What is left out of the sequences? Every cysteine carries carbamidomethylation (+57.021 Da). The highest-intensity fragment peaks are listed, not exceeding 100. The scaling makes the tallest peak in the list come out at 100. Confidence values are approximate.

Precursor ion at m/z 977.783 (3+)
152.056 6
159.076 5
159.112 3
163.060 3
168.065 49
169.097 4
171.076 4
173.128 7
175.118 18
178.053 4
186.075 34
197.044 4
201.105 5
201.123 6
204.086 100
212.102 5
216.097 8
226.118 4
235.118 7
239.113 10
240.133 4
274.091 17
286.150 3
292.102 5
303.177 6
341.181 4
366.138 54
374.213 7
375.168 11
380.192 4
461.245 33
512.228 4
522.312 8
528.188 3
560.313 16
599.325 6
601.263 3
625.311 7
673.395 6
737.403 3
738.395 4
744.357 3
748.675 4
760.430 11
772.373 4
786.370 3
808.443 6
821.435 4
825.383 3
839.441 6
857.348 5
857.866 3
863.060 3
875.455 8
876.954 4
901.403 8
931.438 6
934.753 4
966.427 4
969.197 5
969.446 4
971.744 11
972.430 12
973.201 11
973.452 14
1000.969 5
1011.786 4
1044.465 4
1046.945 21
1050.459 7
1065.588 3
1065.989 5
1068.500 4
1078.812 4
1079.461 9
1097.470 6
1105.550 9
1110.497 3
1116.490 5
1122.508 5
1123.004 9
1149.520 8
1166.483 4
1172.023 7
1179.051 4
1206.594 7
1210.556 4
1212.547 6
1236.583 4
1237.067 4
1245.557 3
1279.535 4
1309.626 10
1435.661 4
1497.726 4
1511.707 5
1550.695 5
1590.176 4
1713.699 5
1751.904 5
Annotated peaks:
y1 +R	175.118
y3 +QA	374.213
y6 +PAG	599.325
y9 +TCA	931.438
y10 +H	1068.500
y12 +GS	1212.547
y16	1713.699
y16++	857.348
y20++	1046.945
y21++ +T	1097.470
y23++ +LI	1210.556
b2 +HT	239.113
b4 +CI	512.228
b5 +L	625.311
b6 +I	738.395
b7 +T	839.441
b7-H2O	821.435
What it could be:
- HTCILITPPANPCEDGSHTCAPAGQAR (confidence 0.90)
Mods: only the fixed ones
Molecular formula: C120H191N39O41S3
Explained intensity: 15%

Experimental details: Proteins were digested with trypsin. Peptides were fragmented with HCD.